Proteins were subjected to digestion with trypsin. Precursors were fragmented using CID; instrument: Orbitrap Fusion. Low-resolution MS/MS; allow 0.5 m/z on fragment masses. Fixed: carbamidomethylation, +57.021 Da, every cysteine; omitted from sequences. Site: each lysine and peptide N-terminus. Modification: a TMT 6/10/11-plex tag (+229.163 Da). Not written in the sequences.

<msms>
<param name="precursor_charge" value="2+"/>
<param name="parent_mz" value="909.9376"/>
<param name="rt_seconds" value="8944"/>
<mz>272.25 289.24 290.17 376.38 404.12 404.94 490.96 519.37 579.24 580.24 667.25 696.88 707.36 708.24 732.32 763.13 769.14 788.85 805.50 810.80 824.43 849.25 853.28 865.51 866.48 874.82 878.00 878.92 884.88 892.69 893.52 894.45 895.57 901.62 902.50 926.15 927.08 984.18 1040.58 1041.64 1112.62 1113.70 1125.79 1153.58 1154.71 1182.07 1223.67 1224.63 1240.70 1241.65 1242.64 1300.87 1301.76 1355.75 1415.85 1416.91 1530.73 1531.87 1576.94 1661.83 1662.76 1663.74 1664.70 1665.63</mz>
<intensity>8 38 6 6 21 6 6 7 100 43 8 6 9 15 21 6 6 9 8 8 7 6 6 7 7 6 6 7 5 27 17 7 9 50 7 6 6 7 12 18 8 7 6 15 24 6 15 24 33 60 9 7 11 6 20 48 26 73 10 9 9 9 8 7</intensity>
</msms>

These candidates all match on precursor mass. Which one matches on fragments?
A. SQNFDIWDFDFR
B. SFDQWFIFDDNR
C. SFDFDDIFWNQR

B, that is, SFDQWFIFDDNR.

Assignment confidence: 99%
Peaks accounted for: b3 = 579.24, b3 iso1 = 580.24, y2 or a1 = 289.24, y9 = 1240.70, b10 = 1530.73, y3 = 404.12, b9 = 1415.85, y9-NH3 = 1223.67, b7 = 1153.58, b6 = 1040.58, b4 = 707.36, y2-NH3 = 272.25, y8 = 1112.62, y4 = 519.37, b8 = 1300.87, a5 = 865.51, y3 iso1 = 404.94, y10 = 1355.75, a7 = 1125.79